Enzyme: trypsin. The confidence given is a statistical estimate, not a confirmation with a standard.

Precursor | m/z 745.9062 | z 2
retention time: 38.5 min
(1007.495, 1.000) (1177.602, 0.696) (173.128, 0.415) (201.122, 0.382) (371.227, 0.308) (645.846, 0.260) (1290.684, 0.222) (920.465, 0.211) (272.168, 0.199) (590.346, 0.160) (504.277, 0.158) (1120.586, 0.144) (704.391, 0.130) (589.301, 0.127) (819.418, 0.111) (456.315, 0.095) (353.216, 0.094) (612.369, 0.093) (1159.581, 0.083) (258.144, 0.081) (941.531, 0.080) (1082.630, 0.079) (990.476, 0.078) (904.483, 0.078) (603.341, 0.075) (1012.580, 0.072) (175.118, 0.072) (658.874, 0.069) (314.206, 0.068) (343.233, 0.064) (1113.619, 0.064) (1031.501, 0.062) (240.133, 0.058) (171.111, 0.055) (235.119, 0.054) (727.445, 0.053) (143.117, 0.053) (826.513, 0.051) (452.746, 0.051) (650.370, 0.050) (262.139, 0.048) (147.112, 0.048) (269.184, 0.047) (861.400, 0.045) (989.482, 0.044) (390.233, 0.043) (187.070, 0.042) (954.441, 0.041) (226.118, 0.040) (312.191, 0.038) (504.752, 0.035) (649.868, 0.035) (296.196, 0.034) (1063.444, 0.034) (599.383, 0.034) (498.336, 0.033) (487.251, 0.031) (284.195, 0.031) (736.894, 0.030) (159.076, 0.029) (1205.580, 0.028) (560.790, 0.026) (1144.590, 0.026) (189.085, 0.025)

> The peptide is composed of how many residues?
Its length is 14 residues.

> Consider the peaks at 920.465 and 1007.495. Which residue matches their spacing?
Between the peaks lies a gap of 87.030, matching serine (S), for which the residue mass is 87.032.

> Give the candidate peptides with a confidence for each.
1. SLLGISTDTVNKDK 0.99

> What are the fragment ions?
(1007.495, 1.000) [y9] (1177.602, 0.696) [y11] (173.128, 0.415) [a2] (201.122, 0.382) [b2] (371.227, 0.308) [b4] (645.846, 0.260) [y12++] (1290.684, 0.222) [y12] (920.465, 0.211) [y8] (272.168, 0.199) [?] (590.346, 0.160) [?] (504.277, 0.158) [y4] (1120.586, 0.144) [y10] (704.391, 0.130) [y6] (589.301, 0.127) [y11++] (819.418, 0.111) [y7] (456.315, 0.095) [?] (353.216, 0.094) [b4-H2O] (612.369, 0.093) [?] (1159.581, 0.083) [y11-H2O] (258.144, 0.081) [int GIS] (941.531, 0.080) [?] (1082.630, 0.079) [?] (990.476, 0.078) [y9-NH3] (904.483, 0.078) [?] (603.341, 0.075) [y5] (1012.580, 0.072) [?] (175.118, 0.072) [?] (658.874, 0.069) [?] (314.206, 0.068) [b3] (343.233, 0.064) [a4] (1113.619, 0.064) [?] (1031.501, 0.062) [?] (240.133, 0.058) [int GIS-H2O] (171.111, 0.055) [int LG] (235.119, 0.054) [?] (727.445, 0.053) [?] (143.117, 0.053) [int LG-CO] (826.513, 0.051) [?] (452.746, 0.051) [?] (650.370, 0.050) [?] (262.139, 0.048) [y2] (147.112, 0.048) [y1] (269.184, 0.047) [?] (861.400, 0.045) [?] (989.482, 0.044) [y9-H2O] (390.233, 0.043) [y3] (187.070, 0.042) [?] (954.441, 0.041) [?] (226.118, 0.040) [?] (312.191, 0.038) [?] (504.752, 0.035) [?] (649.868, 0.035) [?] (296.196, 0.034) [b3-H2O] (1063.444, 0.034) [?] (599.383, 0.034) [?] (498.336, 0.033) [?] (487.251, 0.031) [y4-NH3] (284.195, 0.031) [int LLG] (736.894, 0.030) [prec-H2O++] (159.076, 0.029) [?] (1205.580, 0.028) [?] (560.790, 0.026) [y10++] (1144.590, 0.026) [?] (189.085, 0.025) [int ST]